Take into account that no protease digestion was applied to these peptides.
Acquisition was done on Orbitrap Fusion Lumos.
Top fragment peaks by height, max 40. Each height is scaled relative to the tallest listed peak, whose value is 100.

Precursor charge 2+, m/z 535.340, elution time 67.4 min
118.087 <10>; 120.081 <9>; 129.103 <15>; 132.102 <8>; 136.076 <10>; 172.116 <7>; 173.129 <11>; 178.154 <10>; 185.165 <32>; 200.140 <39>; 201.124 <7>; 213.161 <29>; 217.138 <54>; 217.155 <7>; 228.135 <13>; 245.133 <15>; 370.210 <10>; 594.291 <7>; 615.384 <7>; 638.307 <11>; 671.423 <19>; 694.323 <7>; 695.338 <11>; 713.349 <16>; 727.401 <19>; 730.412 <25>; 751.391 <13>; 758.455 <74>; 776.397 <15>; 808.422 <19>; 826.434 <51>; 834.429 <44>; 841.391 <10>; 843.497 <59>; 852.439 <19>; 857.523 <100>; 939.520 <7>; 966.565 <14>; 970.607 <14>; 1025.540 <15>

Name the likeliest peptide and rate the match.
  VLVSGLRGLGV (firm, 99%)

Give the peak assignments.
118.087 y1, 185.165 a2, 213.161 b2, 228.135 int. GLG, 671.423 y7, 758.455 y8, 857.523 y9, 970.607 y10